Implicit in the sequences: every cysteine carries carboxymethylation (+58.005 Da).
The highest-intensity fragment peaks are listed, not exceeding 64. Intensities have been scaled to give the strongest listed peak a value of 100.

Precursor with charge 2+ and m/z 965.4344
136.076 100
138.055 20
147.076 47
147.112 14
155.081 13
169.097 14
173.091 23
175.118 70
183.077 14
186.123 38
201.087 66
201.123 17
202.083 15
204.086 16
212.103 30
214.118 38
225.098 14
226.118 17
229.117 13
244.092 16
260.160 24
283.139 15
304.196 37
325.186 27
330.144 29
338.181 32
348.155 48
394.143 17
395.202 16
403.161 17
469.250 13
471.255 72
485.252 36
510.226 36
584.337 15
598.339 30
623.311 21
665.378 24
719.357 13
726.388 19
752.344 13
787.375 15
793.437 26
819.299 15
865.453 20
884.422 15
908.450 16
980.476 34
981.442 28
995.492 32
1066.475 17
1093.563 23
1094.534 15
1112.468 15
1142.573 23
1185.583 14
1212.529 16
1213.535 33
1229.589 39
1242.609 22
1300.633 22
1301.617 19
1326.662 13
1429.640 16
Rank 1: EAFMDNEIDGSHLPNLQ
Certainty: high, 99%
Molecular formula: C82H124N22O30S
Monoisotopic mass: 1928.8574 Da
Error: -1.7 ppm
Explained intensity: 32%
Bond coverage: 9 of 16
Protein: SH3 and multiple ankyrin repeat domains protein 2 isoform 1 (SHANK2, U3F2R7)
Position in protein: 1805-1821
Observed mass: 1928.854 Da
Identified fragments:
y1 +Q: 147.076
y2 +L: 260.160
y4 +PN: 471.255
y5 +L: 584.337
y8 +GSH: 865.453
y9 +D: 980.476
y10 +I: 1093.563
b2 +EA: 201.087
b3 +F: 348.155
b2-H2O: 183.077
b3-H2O: 330.144
b7-H2O: 819.299
a2: 173.091
int. LPN: 325.186
int. SHL: 338.181
int. FMD: 394.143
int. GSHL: 395.202

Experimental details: Species listed for the study: Callithrix jacchus and Mus musculus. The digesting enzyme was trypsin. Fragmentation by HCD; spectra measured on Q Exactive HF-X.